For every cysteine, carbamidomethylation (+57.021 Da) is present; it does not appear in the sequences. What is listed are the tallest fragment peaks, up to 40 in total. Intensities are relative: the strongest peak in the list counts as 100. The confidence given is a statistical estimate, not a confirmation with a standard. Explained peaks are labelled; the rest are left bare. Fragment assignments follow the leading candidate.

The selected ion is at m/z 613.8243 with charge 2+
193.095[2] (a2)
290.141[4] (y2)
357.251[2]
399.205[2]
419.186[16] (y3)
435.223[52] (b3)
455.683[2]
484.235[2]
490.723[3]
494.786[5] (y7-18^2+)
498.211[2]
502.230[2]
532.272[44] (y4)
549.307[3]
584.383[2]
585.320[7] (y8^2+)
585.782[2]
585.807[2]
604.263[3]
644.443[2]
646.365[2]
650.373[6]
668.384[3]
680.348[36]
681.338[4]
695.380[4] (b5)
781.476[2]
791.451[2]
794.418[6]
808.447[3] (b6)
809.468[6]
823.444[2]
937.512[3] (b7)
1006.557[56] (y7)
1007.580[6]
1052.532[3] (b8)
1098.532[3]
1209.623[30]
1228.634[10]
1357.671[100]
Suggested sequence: GYK[+86.0368]LFLEDR
P(correct): 90%
Modifications: hydroxyisobutyrylation on K3; Mass error: -0.2 ppm; Explained intensity: 45%; Bonds covered: 7 of 8; Organism: Mus musculus; Neutral mass: 1225.634 Da

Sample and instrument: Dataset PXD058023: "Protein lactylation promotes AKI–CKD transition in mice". The sample was prepared from Mus musculus. Conditions of this sample: material: kidney. Peptides were produced with trypsin as the protease. For these measurements the instrument was timsTOF Pro. Note that fragments of known charge are reported as if singly charged.